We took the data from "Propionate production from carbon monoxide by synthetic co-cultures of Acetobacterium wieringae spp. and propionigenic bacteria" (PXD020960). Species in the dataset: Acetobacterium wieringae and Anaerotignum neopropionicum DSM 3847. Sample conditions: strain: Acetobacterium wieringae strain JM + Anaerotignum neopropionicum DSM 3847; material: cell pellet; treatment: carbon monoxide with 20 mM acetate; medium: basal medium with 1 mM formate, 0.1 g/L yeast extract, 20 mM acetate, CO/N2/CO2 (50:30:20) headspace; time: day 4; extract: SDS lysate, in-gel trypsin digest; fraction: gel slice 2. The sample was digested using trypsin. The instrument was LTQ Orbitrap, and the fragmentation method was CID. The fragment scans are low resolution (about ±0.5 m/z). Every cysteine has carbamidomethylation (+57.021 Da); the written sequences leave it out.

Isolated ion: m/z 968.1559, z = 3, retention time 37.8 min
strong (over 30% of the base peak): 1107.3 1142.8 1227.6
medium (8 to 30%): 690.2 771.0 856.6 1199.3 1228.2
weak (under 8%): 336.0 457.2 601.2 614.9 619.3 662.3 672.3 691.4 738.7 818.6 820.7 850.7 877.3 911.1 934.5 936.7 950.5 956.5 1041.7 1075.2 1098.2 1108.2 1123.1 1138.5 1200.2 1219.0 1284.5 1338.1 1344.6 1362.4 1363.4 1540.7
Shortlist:
1. DGYIGLAPM[+15.9949]TDLVPQDVQDKVNEVAAK, highly likely
PTMs: oxidation on M9; Elemental formula: C126H204N32O44S; Calculated monoisotopic mass: 2901.4430 Da; Precursor error: +1.0 ppm; Intensity explained: 81%; Cleavages seen: 9 of 26; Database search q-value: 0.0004; Source protein: Purine-binding protein (CLNEO_05690, A0A136WJ53)
Peaks accounted for:
619.3	b6
672.3	b7-H2O
690.2	b7
691.4	b7 13C
771.0	y14(2+)
820.7	y15(2+)
856.6	y24(3+)
877.3	y16(2+)
911.1	y25(3+)
1098.2	y20-H2O(2+)
1107.3	y20(2+)
1142.8	y21(2+)
1199.3	y22(2+)
1227.6	y23(2+)
1284.5	y24(2+)
1362.4	b13
1363.4	b13 13C
1540.7	y14